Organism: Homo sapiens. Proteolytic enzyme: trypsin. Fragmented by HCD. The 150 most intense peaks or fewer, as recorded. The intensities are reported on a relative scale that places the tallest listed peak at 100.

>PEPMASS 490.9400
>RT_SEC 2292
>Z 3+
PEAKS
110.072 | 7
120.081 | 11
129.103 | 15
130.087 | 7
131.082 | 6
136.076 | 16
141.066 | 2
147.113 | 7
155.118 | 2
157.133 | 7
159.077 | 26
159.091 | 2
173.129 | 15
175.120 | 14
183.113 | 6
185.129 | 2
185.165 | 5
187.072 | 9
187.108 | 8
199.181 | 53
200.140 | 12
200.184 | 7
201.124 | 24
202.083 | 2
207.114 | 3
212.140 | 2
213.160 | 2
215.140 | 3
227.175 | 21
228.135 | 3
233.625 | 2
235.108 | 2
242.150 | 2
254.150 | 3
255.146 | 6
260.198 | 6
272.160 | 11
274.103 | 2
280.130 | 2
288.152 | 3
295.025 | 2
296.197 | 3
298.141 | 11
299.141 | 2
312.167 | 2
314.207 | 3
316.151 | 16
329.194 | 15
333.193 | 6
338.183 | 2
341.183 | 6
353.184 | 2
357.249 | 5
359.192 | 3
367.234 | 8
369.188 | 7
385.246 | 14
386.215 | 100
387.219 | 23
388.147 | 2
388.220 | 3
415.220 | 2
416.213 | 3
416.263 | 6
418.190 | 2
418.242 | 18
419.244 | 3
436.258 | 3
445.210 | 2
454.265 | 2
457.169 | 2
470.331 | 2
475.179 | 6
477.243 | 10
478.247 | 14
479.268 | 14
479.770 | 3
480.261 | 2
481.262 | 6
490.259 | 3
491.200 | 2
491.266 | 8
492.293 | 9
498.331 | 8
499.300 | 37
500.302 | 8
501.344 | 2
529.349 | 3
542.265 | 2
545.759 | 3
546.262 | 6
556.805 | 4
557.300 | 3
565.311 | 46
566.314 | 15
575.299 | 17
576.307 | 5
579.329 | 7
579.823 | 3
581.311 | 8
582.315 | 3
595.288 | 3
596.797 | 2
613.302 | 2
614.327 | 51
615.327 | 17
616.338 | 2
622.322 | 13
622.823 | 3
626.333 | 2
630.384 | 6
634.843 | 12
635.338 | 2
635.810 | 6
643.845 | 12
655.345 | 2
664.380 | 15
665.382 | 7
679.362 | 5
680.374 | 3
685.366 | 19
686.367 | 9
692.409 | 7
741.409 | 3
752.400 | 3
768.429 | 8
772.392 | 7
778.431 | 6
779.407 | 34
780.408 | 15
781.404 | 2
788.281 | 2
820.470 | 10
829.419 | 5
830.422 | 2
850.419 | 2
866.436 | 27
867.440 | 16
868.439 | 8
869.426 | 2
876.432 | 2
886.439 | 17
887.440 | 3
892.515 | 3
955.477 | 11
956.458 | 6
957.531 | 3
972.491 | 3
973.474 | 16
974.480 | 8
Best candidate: IISALSGGSADLGGPR 0.90
Chemical formula: C62H107N19O22
Mass error: +9.8 ppm
Source protein: NBAS subunit of NRZ tethering complex (NBAS, A2RRP1)
Location: 2044-2059
Protein's organism: Homo sapiens
Ions assigned: 131.082 internal SA-CO; 141.066 internal SA-H2O; 157.133 internal AL-CO; 159.077 internal SA; 173.129 internal IS-CO; 175.120 y1; 183.113 internal IS-H2O; 185.129 internal AL; 187.072 internal AD; 199.181 a2; 200.184 a2 13C; 201.124 internal IS; 202.083 internal SGG; 227.175 b2; 228.135 internal LGG; 254.150 internal ISA-H2O; 255.146 y2-NH3; 272.160 internal ISA; 274.103 internal SAD; 296.197 b3-H2O; 312.167 y3-NH3; 314.207 b3; 329.194 y3; 357.249 a4; 359.192 internal SALS; 367.234 b4-H2O; 369.188 y4-NH3; 385.246 b4; 386.215 y4; 387.219 y4 13C; 388.220 y4 13C2; 498.331 b5; 499.300 y5; 500.302 y5 13C; 614.327 y6; 615.327 y6 13C; 679.362 y15²⁺; 685.366 y7; 686.367 y7 13C; 768.429 b9-H2O; 772.392 y8; 829.419 y9; 830.422 y9 13C; 886.439 y10; 887.440 y10 13C; 956.458 y11-NH3; 972.491 b11; 973.474 y11; 974.480 y11 13C